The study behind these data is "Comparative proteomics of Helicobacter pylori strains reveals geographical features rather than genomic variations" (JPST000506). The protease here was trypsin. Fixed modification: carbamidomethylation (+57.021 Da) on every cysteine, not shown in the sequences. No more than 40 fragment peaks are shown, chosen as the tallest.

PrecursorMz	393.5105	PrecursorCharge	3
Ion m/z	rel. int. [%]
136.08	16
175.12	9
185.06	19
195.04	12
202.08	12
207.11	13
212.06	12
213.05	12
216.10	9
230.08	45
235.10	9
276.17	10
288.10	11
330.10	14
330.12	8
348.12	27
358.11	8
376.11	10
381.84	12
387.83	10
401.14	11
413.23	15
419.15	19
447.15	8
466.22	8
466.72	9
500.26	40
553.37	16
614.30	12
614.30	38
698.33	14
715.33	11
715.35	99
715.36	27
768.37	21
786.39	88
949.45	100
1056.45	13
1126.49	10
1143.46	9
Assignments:
m/z 175.12: y1 +R
m/z 276.17: y2 +T
m/z 413.23: y3 +H
m/z 500.26: y4 +S
m/z 614.30: y5 +N
m/z 715.35: y6 +T
m/z 786.39: y7 +A
m/z 949.45: y8 +Y
m/z 230.08: b2 +DN
m/z 698.33: y6-17
m/z 768.37: y7-18
m/z 466.22: y8-18^2
m/z 466.72: y8-17^2
m/z 212.06: b2-18
m/z 213.05: b2-17
m/z 376.11: b3-17
m/z 447.15: b4-17
m/z 202.08: a2
m/z 387.83: p-17^3
m/z 216.10: int TN
m/z 136.08: imm(Y)
Top candidate: DNYATNSHTR
Conf.: high
PTMs: none | Error: -1.3 ppm | Explained intensity: 66% | Backbone bonds with an ion: 8 of 9 | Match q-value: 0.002 | Precursor neutral mass: 1177.510 Da | Order not fixed by the main ion series: D1-N2